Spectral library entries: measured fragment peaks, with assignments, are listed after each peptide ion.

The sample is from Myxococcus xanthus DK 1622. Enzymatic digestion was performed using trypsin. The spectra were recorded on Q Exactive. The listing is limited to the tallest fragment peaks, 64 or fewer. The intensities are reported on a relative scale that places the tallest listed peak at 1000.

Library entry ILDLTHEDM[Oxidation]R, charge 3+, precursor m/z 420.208
87.100, 261; 101.071, 212; 110.072, 684 (imm H)
112.087, 118 (imm R-NH3); 115.087, 324; 120.081, 194
129.102, 442; 130.086, 143; 136.076, 251
141.066, 108; 143.082, 175; 143.118, 201
147.113, 207; 157.134, 190; 158.092, 183 (y1-NH3+)
159.077, 155; 159.113, 241; 171.113, 99
175.119, 718 (y1+); 183.113, 184; 185.165, 163
199.181, 885 (a2+); 201.123, 887; 227.175, 209 (b2+)
229.118, 531; 239.115, 176; 250.152, 155
258.156, 1000 (y2-CH4SO+); 274.187, 215; 320.146, 295 (y5-CH4SO++)
322.154, 733 (y2+); 349.702, 101; 352.145, 384 (y5++)
370.669, 254 (y6-CH4SO++); 373.185, 112 (y3-CH4SO+); 382.136, 182 (internal HED)
385.219, 164; 390.213, 111; 402.246, 660
402.669, 298 (y6++); 425.250, 198; 427.210, 103 (y7-CH4SO++)
443.260, 210; 459.211, 137 (y7++); 483.184, 108 (internal THED)
484.725, 333 (y8-CH4SO++); 499.300, 248; 502.223, 276 (y4-CH4SO+)
515.329, 171; 516.725, 357 (y8++); 541.269, 217 (y9-CH4SO++)
566.224, 253 (y4+); 572.352, 387; 573.266, 248 (y9++)
639.284, 391 (y5-CH4SO+); 652.325, 138; 659.382, 158
698.393, 171; 703.285, 282 (y5+); 711.289, 144
716.403, 199; 740.333, 311 (y6-CH4SO+); 804.327, 158 (y6+)
824.381, 153
Match confidence: 99%

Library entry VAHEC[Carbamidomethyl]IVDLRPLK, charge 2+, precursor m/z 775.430
110.065, 48; 110.072, 932 (imm H); 120.081, 54
129.103, 379 (y1-H2O+); 136.076, 246; 138.066, 49
143.118, 47 (a2+); 147.113, 126 (y1+); 157.134, 48
159.092, 162; 171.112, 63 (b2+); 173.129, 60
175.119, 353; 201.123, 147; 203.103, 150
209.103, 135 (internal AH); 217.081, 47; 231.097, 183
246.156, 118; 249.098, 56 (internal HE-H2O); 254.149, 53
267.109, 396 (internal HE); 290.162, 72 (b3-H2O+); 308.172, 754 (b3+)
357.250, 192 (y3+); 366.140, 67; 409.222, 126 (a4+)
414.271, 191; 437.213, 343 (b4+); 446.235, 45
498.341, 123; 513.355, 52 (y4+); 597.245, 194 (b5+)
626.333, 136; 626.433, 1000 (y5+); 690.376, 769 (y11++)
703.370, 276; 710.330, 156 (b6+); 712.375, 330
725.892, 141 (y12++); 741.463, 178 (y6+); 746.392, 47
755.320, 46; 758.398, 157; 759.370, 133
766.897, 61; 809.397, 116 (b7+); 840.533, 309 (y7+)
887.493, 70; 924.423, 226 (b8+); 953.619, 199 (y8+)
974.527, 68; 985.559, 53; 1050.503, 151
1096.605, 49 (y9-NH3+); 1103.551, 53; 1113.643, 541 (y9+)
1149.567, 171; 1193.608, 111 (b10+); 1218.595, 49
1242.694, 465 (y10+); 1244.680, 56; 1319.645, 67
1322.635, 64
Match confidence: 99%

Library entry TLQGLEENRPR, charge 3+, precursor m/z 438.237
101.071, 361 (imm Q); 102.055, 199 (imm E); 112.087, 55 (imm R-NH3)
129.066, 207; 129.102, 111; 136.076, 162
142.123, 47; 143.118, 129 (internal GL-CO); 147.113, 55
155.082, 48; 157.134, 151; 168.077, 29
169.133, 34; 171.112, 48 (internal GL); 175.119, 130 (y1+)
185.128, 43; 186.087, 48 (internal QG); 187.144, 1000 (a2+)
193.097, 44; 197.129, 415 (b2-H2O+); 215.139, 302 (b2+)
221.092, 32; 225.124, 110 (internal LE-H2O); 226.118, 48
243.132, 70 (internal LE); 244.130, 36; 254.150, 30
255.145, 57 (y2-NH3+); 261.156, 155; 271.662, 107 (y4++)
272.172, 135 (y2+); 321.155, 35; 336.182, 79 (y5++)
354.165, 45; 360.856, 53; 372.188, 87
390.198, 68; 394.706, 87; 400.231, 92
400.704, 54 (y6++); 457.246, 44 (y7++); 460.231, 39
476.240, 53; 485.757, 368 (y8++); 503.281, 97
504.749, 124; 525.286, 35 (y4-NH3+); 532.267, 77
540.265, 38; 540.780, 176 (y9-H2O++); 541.274, 486 (y9-NH3++)
549.786, 558 (y9++); 568.778, 72; 606.325, 38 (y10++)
614.312, 84; 632.323, 90; 634.330, 94
654.328, 34 (y5-NH3+); 689.300, 41; 690.307, 105
691.301, 37; 700.344, 49; 783.373, 50 (y6-NH3+)
788.405, 96
Match confidence: 99%

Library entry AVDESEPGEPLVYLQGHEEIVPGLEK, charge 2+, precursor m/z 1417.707
227.319, 27; 245.076, 68 (internal DE); 258.144, 15 (a3+)
268.165, 30 (internal PGL); 270.109, 24; 276.155, 67 (y2+)
284.124, 143 (internal EPG); 286.140, 28 (b3+); 310.213, 18 (internal PLV)
314.098, 25 (internal DES-H2O); 332.110, 25 (internal DES); 355.161, 28
369.213, 18; 381.176, 20 (internal PGEP); 389.240, 24 (y3+)
395.155, 19; 397.208, 111 (internal GEPL); 415.179, 22 (b4+)
443.142, 17; 446.262, 23 (y4+); 454.232, 20
484.205, 52 (b5-H2O+); 494.264, 27 (internal PGEPL); 502.213, 51 (b5+)
514.177, 21; 525.300, 61 (y5-H2O+); 532.189, 27
543.313, 1000 (y5+); 565.342, 21; 593.329, 71 (internal PGEPLV)
613.248, 84 (b6-H2O+); 624.370, 18 (y6-H2O+); 631.257, 76 (b6+)
642.383, 149 (y6+); 755.462, 24 (y7+); 756.386, 18
884.510, 20 (y8+); 896.358, 64 (b9-H2O+); 914.375, 128 (b9+)
961.026, 33 (y17++); 961.516, 24; 1013.556, 22 (y9+)
1069.532, 69; 1102.587, 193 (y20++); 1124.502, 22 (b11+)
1150.607, 22 (y10+); 1207.619, 109 (y11+); 1208.645, 28
1223.592, 21 (b12+); 1279.664, 65; 1318.653, 28 (y12-NH3+)
1335.684, 66 (y12+); 1378.726, 108; 1448.775, 80 (y13+)
1562.766, 32; 1611.841, 245 (y14+); 1661.852, 201
1710.872, 56; 1921.049, 355 (y17+); 2079.945, 47 (b19+)
2107.115, 47 (y19+); 2193.021, 78 (b20+); 2204.163, 180 (y20+)
2292.093, 215 (b21+)
Match confidence: 99%

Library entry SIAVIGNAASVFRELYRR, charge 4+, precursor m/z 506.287
143.118, 358 (internal AV-CO); 158.093, 15 (y1-NH3+); 169.133, 83
171.113, 166 (internal AV); 172.072, 18 (internal GN); 173.129, 1000 (a2+)
175.119, 324 (y1+); 185.165, 98 (internal VI-CO); 197.128, 59
201.086, 16; 201.123, 327 (b2+); 213.160, 17 (internal VI)
227.489, 19; 243.110, 19 (internal GNA); 272.160, 186 (b3+)
285.156, 41 (internal IGN); 296.196, 34; 300.156, 17
327.202, 13; 328.193, 13; 368.193, 18
371.230, 13 (b4+); 467.265, 43; 485.274, 17
495.270, 14; 500.578, 17; 507.938, 22
513.613, 64 (y13+++); 542.296, 13; 551.307, 145 (y14+++)
566.337, 13; 570.331, 16; 584.326, 19 (y15+++)
604.835, 15 (y9-NH3++); 613.344, 38 (y9++); 637.370, 20 (b7-H2O+)
640.355, 22 (y10-NH3++); 648.862, 84 (y10++); 655.376, 17 (b7+)
675.875, 20; 684.379, 74 (y11++); 685.368, 17
691.858, 43; 717.383, 70; 732.894, 33 (y12-NH3++)
739.897, 55; 741.402, 55 (y12++); 741.900, 68 (y12++ isotope)
748.404, 40; 748.907, 55; 752.893, 17
760.910, 61 (y13-H2O++); 761.401, 161 (y13-NH3++); 766.405, 36
769.913, 359 (y13++); 784.419, 18; 796.422, 15
796.935, 16; 816.458, 78; 817.945, 56 (y14-NH3++)
826.455, 204 (y14++); 915.523, 13; 1364.693, 20
1477.797, 16
Match confidence: 99%

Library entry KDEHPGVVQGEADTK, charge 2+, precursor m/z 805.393
129.102, 187 (y1-H2O+); 130.086, 56 (y1-NH3+); 147.113, 142 (y1+)
221.139, 58; 230.150, 42 (y2-H2O+); 244.128, 49 (b2+)
248.160, 733 (y2+); 249.097, 60 (internal EH-H2O); 267.108, 195 (internal EH)
355.162, 45 (b3-H2O+); 363.187, 68 (y3+); 373.171, 58 (b3+)
382.135, 59 (internal DEH); 434.223, 128 (y4+); 465.209, 45
482.235, 254 (a4+); 492.221, 50 (b4-H2O+); 510.230, 973 (b4+)
620.286, 119 (y6+); 674.829, 60 (y13-H2O++); 681.811, 71 (b13++)
683.832, 50 (y13++); 732.342, 68 (b14++); 748.350, 41 (y7+)
763.373, 121 (b7+); 796.386, 215 (parent-H2O++); 847.416, 131 (y8+)
853.398, 134; 862.435, 110 (b8+); 990.495, 67 (b9+)
1003.503, 118 (y10+); 1082.545, 66 (y11-H2O+); 1100.553, 1000 (y11+)
1176.563, 45 (b11+); 1362.629, 297 (b13+)
Match confidence: 99%